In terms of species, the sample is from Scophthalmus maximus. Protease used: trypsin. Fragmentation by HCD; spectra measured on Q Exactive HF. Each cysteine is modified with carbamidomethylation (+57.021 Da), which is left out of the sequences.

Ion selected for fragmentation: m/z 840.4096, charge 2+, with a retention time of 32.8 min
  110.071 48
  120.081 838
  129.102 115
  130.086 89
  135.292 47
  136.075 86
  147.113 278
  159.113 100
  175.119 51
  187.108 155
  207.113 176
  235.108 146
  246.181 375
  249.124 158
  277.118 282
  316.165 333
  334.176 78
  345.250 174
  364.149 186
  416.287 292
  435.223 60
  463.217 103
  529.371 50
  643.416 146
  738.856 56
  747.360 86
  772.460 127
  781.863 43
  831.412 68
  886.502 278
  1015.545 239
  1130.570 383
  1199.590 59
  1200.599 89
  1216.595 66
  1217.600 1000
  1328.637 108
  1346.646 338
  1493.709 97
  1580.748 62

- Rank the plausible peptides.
    VSFESDENENIAVVK (0.99)

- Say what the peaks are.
  147.113 -> y1, 246.181 -> y2, 345.250 -> y3, 416.287 -> y4, 529.371 -> y5, 643.416 -> y6, 772.460 -> y7, 886.502 -> y8, 1015.545 -> y9, 1130.570 -> y10, 1217.600 -> y11, 1346.646 -> y12, 1493.709 -> y13, 747.360 -> y13^2, 1580.748 -> y14, 187.108 -> b2, 334.176 -> b3, 463.217 -> b4, 129.102 -> y1-18, 130.086 -> y1-17, 1199.590 -> y11-18, 1328.637 -> y12-18, 781.863 -> y14-18^2, 316.165 -> b3-18, 159.113 -> a2, 435.223 -> a4, 831.412 -> prec-18^2, 207.113 -> internal-SF-28, 235.108 -> internal-SF, 249.124 -> internal-FE-28, 277.118 -> internal-FE, 364.149 -> internal-SFE, 120.081 -> imm F